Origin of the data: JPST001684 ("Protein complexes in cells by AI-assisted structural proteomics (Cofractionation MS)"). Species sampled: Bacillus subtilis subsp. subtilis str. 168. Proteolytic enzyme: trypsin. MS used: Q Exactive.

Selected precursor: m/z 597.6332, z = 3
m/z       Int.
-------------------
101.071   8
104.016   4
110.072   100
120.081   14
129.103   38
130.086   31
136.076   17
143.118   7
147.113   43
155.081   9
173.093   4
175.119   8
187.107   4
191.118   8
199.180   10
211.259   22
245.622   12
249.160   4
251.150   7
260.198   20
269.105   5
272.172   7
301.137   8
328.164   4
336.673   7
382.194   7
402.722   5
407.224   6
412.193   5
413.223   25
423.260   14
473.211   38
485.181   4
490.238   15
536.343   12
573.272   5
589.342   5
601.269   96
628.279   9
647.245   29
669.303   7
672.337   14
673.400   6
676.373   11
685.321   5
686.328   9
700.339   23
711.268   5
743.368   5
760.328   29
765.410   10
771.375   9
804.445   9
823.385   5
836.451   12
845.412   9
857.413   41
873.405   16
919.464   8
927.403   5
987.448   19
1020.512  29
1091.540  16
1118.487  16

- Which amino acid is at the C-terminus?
  Lysine, i.e. K.

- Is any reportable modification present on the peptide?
  No, nothing to report.

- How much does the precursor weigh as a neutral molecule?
  1789.878 Da = 3 × (m/z − 1.00728).

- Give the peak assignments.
  m/z 110.072: imm(H)
m/z 601.269: b5
m/z 147.113: y1
m/z 473.211: b4
m/z 129.103: y1-H2O
m/z 130.086: y1-NH3
m/z 1020.512: y8
m/z 700.339: b6
m/z 260.198: y2
m/z 987.448: b9
m/z 136.076: imm(Y)
m/z 1091.540: y9
m/z 1118.487: b10
m/z 672.337: a6
m/z 423.260: y3
m/z 536.343: y4
m/z 804.445: y6
m/z 771.375: b7
m/z 628.279: b11(2+)
m/z 155.081: int(AT-H2O)
m/z 301.137: b5(2+)
m/z 919.464: y7
m/z 101.071: imm(Q)
m/z 251.150: int(HL)
m/z 673.400: y5
m/z 402.722: y6(2+)
m/z 573.272: a5
m/z 269.105: int(MH)
m/z 173.093: int(AT)
m/z 485.181: int(TDMH)

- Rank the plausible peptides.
  SRNDQVATDMHLYLK [99%]

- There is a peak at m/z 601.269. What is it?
  The ion b5 gives the peak at m/z 601.269; it corresponds to the first 5 residues (SRNDQ), charge 1+.

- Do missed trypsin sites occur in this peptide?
  1 missed, following R2.

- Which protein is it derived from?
  Argininosuccinate lyase (argH, O34858), residues 108 to 122.